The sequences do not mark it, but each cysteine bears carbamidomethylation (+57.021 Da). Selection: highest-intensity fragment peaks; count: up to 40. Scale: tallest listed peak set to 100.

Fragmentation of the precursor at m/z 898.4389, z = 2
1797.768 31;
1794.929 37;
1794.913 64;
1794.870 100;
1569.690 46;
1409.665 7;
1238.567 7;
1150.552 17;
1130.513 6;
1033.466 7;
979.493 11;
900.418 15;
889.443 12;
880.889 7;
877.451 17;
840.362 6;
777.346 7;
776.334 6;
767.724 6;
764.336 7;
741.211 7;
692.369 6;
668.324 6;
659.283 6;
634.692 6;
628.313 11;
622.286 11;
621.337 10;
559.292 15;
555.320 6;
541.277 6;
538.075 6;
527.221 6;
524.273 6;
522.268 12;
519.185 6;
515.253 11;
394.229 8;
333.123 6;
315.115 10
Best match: IICATSGDTGGAAVEAFR - high
Modified residues: only the fixed ones
Chemical formula: C75H122N22O27S
Monoisotopic mass: 1794.8570 Da
Precursor mass error: +3.4 ppm
Bond coverage: 9 of 17
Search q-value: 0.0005
From protein: Threonine synthase (CCNA_03510, A0A0H3CCG0)
Organism: Caulobacter vibrioides
Neutral mass: 1794.863 Da
Interpreted peaks:
1797.768 31 [?];
1794.929 37 [?];
1794.913 64 [?];
1794.870 100 [?];
1569.690 46 [y16];
1409.665 7 [y15];
1238.567 7 [?];
1150.552 17 [y12];
1130.513 6 [?];
1033.466 7 [b11];
979.493 11 [?];
900.418 15 [?];
889.443 12 [precursor-H2O²⁺];
880.889 7 [?];
877.451 17 [y9];
840.362 6 [?];
777.346 7 [?];
776.334 6 [?];
767.724 6 [?];
764.336 7 [?];
741.211 7 [?];
692.369 6 [y6];
668.324 6 [?];
659.283 6 [?];
634.692 6 [?];
628.313 11 [b6-H2O];
622.286 11 [?];
621.337 10 [y5];
559.292 15 [b5];
555.320 6 [?];
541.277 6 [b5-H2O];
538.075 6 [?];
527.221 6 [?];
524.273 6 [?];
522.268 12 [y4];
519.185 6 [?];
515.253 11 [?];
394.229 8 [?];
333.123 6 [internal CAT];
315.115 10 [internal CAT-H2O]

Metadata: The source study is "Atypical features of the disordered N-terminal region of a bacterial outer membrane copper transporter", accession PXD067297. Organism of origin: Caulobacter vibrioides NA1000. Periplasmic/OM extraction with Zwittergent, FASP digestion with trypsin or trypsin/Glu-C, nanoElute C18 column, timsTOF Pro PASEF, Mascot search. Sample conditions: strain: NA1000; medium: PYE. The sample was digested using trypsin. Measurements were performed with timsTOF Pro as the instrument.